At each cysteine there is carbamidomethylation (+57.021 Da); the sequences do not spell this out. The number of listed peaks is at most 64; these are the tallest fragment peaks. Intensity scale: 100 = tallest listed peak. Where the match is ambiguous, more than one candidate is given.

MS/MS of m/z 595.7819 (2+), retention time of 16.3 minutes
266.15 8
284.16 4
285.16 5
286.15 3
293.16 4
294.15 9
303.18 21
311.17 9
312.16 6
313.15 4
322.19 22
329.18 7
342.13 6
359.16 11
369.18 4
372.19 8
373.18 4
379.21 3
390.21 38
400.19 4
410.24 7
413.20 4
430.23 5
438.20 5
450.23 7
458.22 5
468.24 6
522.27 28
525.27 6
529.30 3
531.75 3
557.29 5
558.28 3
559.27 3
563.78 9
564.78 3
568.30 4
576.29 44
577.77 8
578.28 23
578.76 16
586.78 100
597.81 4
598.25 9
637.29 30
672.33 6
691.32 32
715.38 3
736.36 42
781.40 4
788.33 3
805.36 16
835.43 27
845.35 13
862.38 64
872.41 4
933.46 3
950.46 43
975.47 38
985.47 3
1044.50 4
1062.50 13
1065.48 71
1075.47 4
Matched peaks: 303.18 y3, 390.21 y4, 576.29 y5, 691.32 y6, 805.36 y7, 862.38 y8, 975.47 y9, 1062.50 y10, 531.75 y10^2+, 329.18 b3, 286.15 y3-NH3, 373.18 y4-NH3, 558.28 y5-H2O, 559.27 y5-NH3, 788.33 y7-NH3, 845.35 y8-NH3, 1044.50 y10-H2O, 311.17 b3-H2O, 312.16 b3-NH3, 369.18 b4-NH3, 598.25 b6-NH3, 586.78 p-H2O^2+, 285.16 int. LGN, 400.19 int. LGND
Plausible peptides:
1. QSLGNDWSGAR - 0.99
Mods: none; Elemental formula: C49H75N17O18; Theoretical neutral mass: 1189.5476 Da; Precursor mass error: +1.4 ppm; Taxon: Myxococcus xanthus; Neutral mass: 1189.549 Da; Order taken from the database: G9-R11

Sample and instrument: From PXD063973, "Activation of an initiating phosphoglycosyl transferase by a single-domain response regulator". The sample analysed here came from Myxococcus xanthus DK 1622. Digestion: trypsin. Fragment spectra were generated by HCD and measured on Orbitrap Exploris 480.